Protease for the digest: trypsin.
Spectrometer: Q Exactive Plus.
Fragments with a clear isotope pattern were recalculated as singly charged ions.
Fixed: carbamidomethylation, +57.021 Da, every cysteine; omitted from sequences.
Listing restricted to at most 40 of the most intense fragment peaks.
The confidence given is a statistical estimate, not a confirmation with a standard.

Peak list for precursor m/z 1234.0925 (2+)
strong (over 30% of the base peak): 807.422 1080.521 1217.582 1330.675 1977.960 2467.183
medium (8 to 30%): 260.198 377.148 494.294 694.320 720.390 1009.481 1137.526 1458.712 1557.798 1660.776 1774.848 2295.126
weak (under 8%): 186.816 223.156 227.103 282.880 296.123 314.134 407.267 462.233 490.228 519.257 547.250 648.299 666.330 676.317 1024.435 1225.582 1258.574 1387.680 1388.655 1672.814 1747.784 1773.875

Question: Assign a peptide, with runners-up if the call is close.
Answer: GDFGLGFTDNIIHASDSPESFIK
Chance of being right: 99%
Runners-up: none in contention

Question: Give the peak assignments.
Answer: {"y2": 260.198, "y3": 407.267, "y4": 494.294, "y6": 720.390, "y7": 807.422, "y9": 1009.481, "y10": 1080.521, "y11": 1217.582, "y12": 1330.675, "y14": 1557.798, "y15": 1672.814, "y16": 1773.875, "y18": 1977.960, "y21": 2295.126, "b4": 377.148, "b5": 490.228, "b6": 547.250, "b7": 694.320, "b10": 1024.435, "b11": 1137.526, "b13": 1387.680, "b14": 1458.712, "b16": 1660.776, "b17": 1747.784, "b7-H2O": 676.317, "a5": 462.233, "a6": 519.257, "a7": 666.330, "precursor-NH3^2+": 1225.582, "precursor": 2467.183, "PE internal": 227.103, "SPE-H2O internal": 296.123, "SPE internal": 314.134}

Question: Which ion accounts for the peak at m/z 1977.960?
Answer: Ion: y18. m/z: 1977.960. Corresponds to the last 18 residues (GFTDNIIHASDSPESFIK), charge 1+.